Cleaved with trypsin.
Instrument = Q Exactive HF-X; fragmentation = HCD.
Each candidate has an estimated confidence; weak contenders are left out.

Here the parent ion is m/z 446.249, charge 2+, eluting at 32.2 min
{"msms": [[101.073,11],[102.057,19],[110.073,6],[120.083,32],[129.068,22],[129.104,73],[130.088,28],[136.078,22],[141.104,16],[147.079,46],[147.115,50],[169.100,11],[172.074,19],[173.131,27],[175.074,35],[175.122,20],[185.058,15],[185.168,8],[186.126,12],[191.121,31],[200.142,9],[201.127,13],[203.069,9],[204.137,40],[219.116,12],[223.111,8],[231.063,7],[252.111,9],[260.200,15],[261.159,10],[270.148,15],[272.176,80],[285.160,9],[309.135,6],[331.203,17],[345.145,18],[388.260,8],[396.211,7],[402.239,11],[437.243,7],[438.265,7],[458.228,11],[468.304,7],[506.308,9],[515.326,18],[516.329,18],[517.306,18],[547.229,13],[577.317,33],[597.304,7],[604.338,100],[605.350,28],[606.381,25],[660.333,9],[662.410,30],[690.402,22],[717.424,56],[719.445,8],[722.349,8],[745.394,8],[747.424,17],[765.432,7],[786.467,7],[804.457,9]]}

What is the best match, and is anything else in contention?
* SSLSEQLK	99%

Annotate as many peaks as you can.
101.073: Imm-Q
102.057: Imm-E
129.104: y1-H2O
130.088: y1-NH3
147.079: a2
147.115: y1
175.074: b2
260.200: y2
270.148: b3-H2O
345.145: int. SEQ
388.260: y3
437.243: precursor-H2O++
458.228: int. LSEQ
517.306: y4
604.338: y5
717.424: y6
804.457: y7